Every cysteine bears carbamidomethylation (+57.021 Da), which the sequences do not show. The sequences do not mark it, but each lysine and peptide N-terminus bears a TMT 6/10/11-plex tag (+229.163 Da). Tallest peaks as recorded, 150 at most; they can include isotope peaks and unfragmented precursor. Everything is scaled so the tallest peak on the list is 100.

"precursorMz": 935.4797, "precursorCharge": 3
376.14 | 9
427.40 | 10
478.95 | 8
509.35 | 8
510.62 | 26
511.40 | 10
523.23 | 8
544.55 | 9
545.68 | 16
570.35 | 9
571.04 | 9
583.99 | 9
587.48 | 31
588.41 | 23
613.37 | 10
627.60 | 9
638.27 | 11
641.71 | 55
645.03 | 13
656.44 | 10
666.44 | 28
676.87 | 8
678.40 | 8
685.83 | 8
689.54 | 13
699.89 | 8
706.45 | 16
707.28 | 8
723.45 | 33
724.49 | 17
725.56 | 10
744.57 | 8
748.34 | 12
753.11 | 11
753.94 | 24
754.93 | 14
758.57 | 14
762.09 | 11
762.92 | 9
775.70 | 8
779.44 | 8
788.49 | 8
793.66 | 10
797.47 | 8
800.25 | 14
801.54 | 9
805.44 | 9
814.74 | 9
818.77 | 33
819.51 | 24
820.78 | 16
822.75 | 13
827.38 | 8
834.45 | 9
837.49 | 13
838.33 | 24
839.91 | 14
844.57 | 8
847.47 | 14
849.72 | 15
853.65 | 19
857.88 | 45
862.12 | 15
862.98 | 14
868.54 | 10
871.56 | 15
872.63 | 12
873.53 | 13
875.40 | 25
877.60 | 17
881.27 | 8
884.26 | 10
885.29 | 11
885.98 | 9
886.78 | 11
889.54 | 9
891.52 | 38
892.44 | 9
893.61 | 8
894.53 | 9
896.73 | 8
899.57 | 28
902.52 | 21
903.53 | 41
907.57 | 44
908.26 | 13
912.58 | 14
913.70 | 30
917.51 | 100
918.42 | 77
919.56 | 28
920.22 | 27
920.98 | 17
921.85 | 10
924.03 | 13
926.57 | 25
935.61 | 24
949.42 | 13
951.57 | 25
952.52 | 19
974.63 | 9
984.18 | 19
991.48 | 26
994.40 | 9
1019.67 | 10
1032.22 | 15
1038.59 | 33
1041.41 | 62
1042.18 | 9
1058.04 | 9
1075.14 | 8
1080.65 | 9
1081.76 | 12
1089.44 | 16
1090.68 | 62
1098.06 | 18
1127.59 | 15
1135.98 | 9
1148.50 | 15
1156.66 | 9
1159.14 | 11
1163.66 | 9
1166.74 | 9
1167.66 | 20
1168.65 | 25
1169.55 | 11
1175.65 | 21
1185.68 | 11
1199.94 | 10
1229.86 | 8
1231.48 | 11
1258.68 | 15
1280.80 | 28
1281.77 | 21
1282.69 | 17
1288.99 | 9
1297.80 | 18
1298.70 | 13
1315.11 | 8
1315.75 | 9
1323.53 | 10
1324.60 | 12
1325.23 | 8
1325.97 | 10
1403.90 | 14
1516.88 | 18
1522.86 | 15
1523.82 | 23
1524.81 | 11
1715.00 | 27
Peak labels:
- y7, 907.57
- y8, 1038.59
- y9, 1175.65
- y14, 1715.00
- y14++, 857.88
- y20++, 1167.66
- b6, 877.60
- b8, 1090.68
- b14++, 884.26
- b21++, 1315.75
- y7-H2O, 889.54
- y12 or b12, 1516.88
Candidate sequences: {"IQGGYENVPTIDIHMNQITFER": 0.99}
Modifications: only the fixed ones | Chemical formula: C121[13C]4H195N32[15N]O38S | Order not fixed by the main ion series: I1-Q2, G3-E6, N7-V8, P9-I13, N16-E21

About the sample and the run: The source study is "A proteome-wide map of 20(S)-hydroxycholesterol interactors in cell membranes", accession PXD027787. Sample: Mus musculus. Sample conditions: strain: NIH3T3; material: cell lysate; extract: biotinylated 20(S)-hydroxycholesterol probe pulldown; method: TMT10plex labelling, real-time search. enzyme=trypsin. Fragmentation used: CID. Fragment tolerance: 0.5 m/z.